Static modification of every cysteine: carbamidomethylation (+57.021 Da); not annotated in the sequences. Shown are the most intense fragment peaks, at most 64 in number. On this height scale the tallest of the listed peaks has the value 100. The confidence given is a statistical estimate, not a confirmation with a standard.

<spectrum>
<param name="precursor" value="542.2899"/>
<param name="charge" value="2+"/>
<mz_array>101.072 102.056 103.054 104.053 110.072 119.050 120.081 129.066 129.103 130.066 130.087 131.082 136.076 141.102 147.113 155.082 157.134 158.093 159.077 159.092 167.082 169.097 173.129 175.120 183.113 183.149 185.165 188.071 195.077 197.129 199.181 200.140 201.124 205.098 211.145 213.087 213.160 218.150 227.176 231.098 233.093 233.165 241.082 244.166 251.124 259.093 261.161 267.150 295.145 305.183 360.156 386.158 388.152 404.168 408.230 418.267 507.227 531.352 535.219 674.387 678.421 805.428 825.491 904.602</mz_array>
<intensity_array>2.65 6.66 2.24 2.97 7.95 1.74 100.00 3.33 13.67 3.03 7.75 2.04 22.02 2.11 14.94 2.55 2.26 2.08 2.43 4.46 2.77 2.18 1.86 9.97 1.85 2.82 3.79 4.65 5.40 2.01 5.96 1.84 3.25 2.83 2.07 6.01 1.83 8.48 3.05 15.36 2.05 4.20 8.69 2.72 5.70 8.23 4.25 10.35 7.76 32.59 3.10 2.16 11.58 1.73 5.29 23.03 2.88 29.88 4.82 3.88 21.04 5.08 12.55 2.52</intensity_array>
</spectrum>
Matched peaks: 147.113 is y(1) +K; 218.150 is y(2) +A; 305.183 is y(3) +S; 418.267 is y(4) +I; 531.352 is y(5) +L; 678.421 is y(6) +F; 825.491 is y(7) +F; 259.093 is b(2) +EE; 129.103 is y(1)-H2O; 130.087 is y(1)-NH3; 200.140 is y(2)-H2O; 201.124 is y(2)-NH3; 241.082 is b(2)-H2O; 388.152 is b(3)-H2O; 535.219 is b(4)-H2O; 102.056 is a(1); 231.098 is a(2); 131.082 is internal SA-CO; 159.077 is internal SA; 199.181 is internal LI-CO; 227.176 is internal LI; 233.165 is internal FL-CO; 261.161 is internal FL; 267.150 is internal FF-CO; 295.145 is internal FF; 408.230 is internal FFL; 120.081 is F immonium
Possible identities:
1) EEFFLISAK: firm
Error: +0.4 ppm | Intensity explained: 72% | Bond coverage: 7 of 8 | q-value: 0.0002 | Taxon: Trypanosoma brucei | Observed mass: 1082.565 Da | Order not fixed by the main ion series: none

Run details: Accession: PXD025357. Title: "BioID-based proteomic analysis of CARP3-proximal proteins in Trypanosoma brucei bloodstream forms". Sample from Trypanosoma brucei. The study asks which proteins lie close to the flagellar tip protein CARP3, which is needed for social motility and tsetse fly salivary gland colonization in Trypanosoma brucei. Experimental condition: material: cells; time: bloodstream form. Digestion was done with trypsin. Measured on Q Exactive. These are deconvoluted peaks, so an ion of higher charge, the precursor included, can appear at its 1+ m/z.